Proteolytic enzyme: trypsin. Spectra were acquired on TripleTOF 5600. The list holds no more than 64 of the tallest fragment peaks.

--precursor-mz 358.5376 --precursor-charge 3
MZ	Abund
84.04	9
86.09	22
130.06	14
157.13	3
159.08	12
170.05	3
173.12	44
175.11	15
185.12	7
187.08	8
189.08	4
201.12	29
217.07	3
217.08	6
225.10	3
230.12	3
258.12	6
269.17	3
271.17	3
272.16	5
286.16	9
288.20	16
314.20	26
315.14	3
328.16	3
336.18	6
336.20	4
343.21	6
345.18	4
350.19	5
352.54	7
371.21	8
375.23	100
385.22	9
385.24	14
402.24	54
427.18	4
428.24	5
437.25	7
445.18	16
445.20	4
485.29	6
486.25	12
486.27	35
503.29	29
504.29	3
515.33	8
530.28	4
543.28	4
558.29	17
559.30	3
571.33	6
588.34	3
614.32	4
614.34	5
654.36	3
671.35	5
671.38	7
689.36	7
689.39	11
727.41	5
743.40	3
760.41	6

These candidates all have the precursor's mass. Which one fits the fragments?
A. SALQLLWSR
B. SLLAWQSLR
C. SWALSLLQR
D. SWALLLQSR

B, SLLAWQSLR.

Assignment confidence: 0.99
What each peak is:
271.17 → y2-NH3
288.20 → y2
314.20 → b3
336.18 → y5-H2O 2+
345.18 → y5 2+
352.54 → precursor-H2O 3+
371.21 → internal LAW
375.23 → y3
385.24 → b4
428.24 → y7-H2O 2+
437.25 → y7 2+
485.29 → y4-H2O
486.27 → y4-NH3
503.29 → y4
571.33 → b5
671.35 → y5-H2O
689.36 → y5
760.41 → y6